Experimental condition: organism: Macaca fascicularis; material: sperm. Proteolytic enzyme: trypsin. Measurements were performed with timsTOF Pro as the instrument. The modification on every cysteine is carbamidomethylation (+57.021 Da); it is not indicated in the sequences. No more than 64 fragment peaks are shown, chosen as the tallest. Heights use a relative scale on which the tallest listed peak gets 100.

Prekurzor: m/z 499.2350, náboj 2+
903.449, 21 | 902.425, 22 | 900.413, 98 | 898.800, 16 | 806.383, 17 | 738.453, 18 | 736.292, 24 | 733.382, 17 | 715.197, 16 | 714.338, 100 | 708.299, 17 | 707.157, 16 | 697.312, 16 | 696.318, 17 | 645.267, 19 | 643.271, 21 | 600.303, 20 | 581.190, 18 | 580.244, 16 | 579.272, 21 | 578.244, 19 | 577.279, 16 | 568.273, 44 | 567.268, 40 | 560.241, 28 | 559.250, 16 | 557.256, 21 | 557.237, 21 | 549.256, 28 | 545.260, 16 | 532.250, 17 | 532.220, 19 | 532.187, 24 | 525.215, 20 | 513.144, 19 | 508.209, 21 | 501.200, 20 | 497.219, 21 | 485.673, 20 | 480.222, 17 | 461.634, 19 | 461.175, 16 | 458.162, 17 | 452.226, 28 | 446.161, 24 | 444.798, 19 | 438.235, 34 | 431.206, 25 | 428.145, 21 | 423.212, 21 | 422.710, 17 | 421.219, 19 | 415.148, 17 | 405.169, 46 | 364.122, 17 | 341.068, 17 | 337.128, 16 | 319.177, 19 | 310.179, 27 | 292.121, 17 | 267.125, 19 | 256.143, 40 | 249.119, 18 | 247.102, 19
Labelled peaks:
- 256.143: a2
- 310.179: y2
- 431.206: b3
- 438.235: y3
- 532.250: a4
- 549.256: y4-H2O
- 560.241: b4
- 567.268: y4
- 696.318: y5-H2O
- 697.312: y5-NH3
- 714.338: y5
- 900.413: y6
Candidate: PWFEQYK
How sure: 0.98
PTMs: none | Theoretical neutral mass: 996.4705 Da | Precursor error: -15.1 ppm | Matched intensity: 31% | Bonds covered: 5 of 6 | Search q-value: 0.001 | Measured neutral mass: 996.455 Da | Termini: one end was not made by the enzyme | Residues the ladder does not order: Y6-K7